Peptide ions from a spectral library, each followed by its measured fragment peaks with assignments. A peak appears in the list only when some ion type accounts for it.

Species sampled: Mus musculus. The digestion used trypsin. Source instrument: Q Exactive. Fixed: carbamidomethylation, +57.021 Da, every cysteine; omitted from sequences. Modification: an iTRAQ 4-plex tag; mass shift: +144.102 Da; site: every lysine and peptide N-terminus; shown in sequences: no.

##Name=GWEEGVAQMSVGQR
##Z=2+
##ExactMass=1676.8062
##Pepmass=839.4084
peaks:
101.071 <62> (immonium Q)
112.087 <57> (immonium R-NH3)
145.108 <121> (intact tag)
158.092 <143> (y1-NH3)
159.092 <205> (immonium W)
174.135 <465> (a1)
175.119 <591> (y1)
186.087 <150> (int. GQ)
200.103 <229> (int. AQ)
202.130 <999> (b1)
260.106 <54> (int. QM)
286.153 <98> (y2-NH3)
303.177 <64> (y2)
331.143 <58> (int. AQM)
343.172 <206> (y3-NH3)
356.192 <58> (int. GVAQ)
360.196 <137> (y3)
360.219 <392> (a2)
388.211 <528> (b2)
442.240 <114> (y4-NH3)
459.267 <171> (y4)
489.257 <333> (a3)
517.253 <831> (b3)
529.274 <65> (y5-NH3)
546.300 <236> (y5)
618.301 <103> (a4)
646.295 <370> (b4)
660.314 <61> (y6-NH3)
677.340 <245> (y6)
685.304 <79> (b5-H2O)
703.317 <867> (b5)
774.391 <212> (a6)
784.376 <65> (b6-H2O)
788.373 <95> (y7-NH3)
802.386 <405> (b6)
805.398 <236> (y7)
873.423 <230> (b7)
876.435 <633> (y8)
975.504 <168> (y9)
1001.482 <120> (b8)
1032.525 <827> (y10)
1143.557 <140> (y11-H2O)
1161.568 <537> (y11)
1272.599 <102> (y12-H2O)
1290.610 <330> (y12)
1476.691 <151> (y13)
$$$$
Certainty: very strong

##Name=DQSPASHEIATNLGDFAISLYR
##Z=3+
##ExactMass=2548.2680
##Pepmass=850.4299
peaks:
110.071 <674> (immonium H)
120.081 <126> (immonium F)
136.076 <78> (immonium Y)
145.108 <78> (intact tag)
158.092 <38> (y1-NH3)
169.097 <36> (int. PA)
175.119 <213> (y1)
197.103 <66> (int. SH-CO)
216.098 <38> (int. QS)
225.098 <41> (int. SH)
239.114 <33> (int. HE-CO)
249.098 <39> (int. HE-H2O)
260.137 <99> (b1)
267.108 <74> (int. HE)
320.124 <50> (int. GDF)
321.155 <94> (y2-NH3)
338.182 <54> (y2)
354.140 <52> (int. SHE)
388.194 <94> (b2)
391.161 <51> (int. GDFA)
425.202 <217> (b7-H2O++)
434.207 <402> (b7++)
447.232 <38> (a3)
451.266 <41> (y3)
457.216 <122> (b3-H2O)
475.227 <299> (b3)
489.724 <56> (b8-H2O++)
498.729 <999> (b8++)
522.231 <51> (int. PASHE)
538.299 <116> (y4)
554.268 <40> (b4-H2O)
555.271 <174> (b9++)
572.278 <33> (b4)
590.790 <98> (b10++)
615.320 <37> (a5)
632.309 <70> (b11-H2O++)
643.317 <262> (b5)
651.383 <66> (y5)
702.359 <72> (a6)
712.339 <409> (b6-H2O)
722.419 <94> (y6)
730.350 <449> (b6)
867.407 <46> (b7)
869.488 <384> (y7)
984.514 <66> (y8)
996.448 <67> (b8)
1041.537 <280> (y9)
1154.620 <114> (y10)
1268.663 <98> (y11)
1369.711 <107> (y12)
1440.749 <118> (y13)
1553.836 <48> (y14)
$$$$
Certainty: very strong

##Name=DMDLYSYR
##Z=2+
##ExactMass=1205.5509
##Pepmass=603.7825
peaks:
112.087 <30> (immonium R-NH3)
136.076 <455> (immonium Y)
145.108 <148> (intact tag)
158.092 <146> (y1-NH3)
175.119 <490> (y1)
223.108 <153> (int. YS-CO)
247.075 <70> (int. MD)
249.160 <31> (int. LY-CO)
251.103 <105> (int. YS)
260.136 <466> (b1)
277.154 <29> (int. LY)
321.155 <183> (y2-NH3)
338.182 <82> (y2)
360.159 <43> (int. MDL)
363.182 <49> (a2)
391.177 <109> (b2)
408.185 <120> (y3-NH3)
425.214 <127> (y3)
506.204 <999> (b3)
571.251 <67> (y4-NH3)
588.278 <234> (y4)
591.293 <53> (a4)
594.776 <49> (prec-H2O++)
619.288 <378> (b4)
684.335 <35> (y5-NH3)
701.362 <906> (y5)
754.358 <54> (a5)
782.352 <116> (b5)
799.361 <33> (y6-NH3)
816.390 <270> (y6)
851.374 <129> (b6-H2O)
869.385 <57> (b6)
947.429 <534> (y7)
$$$$
Certainty: very strong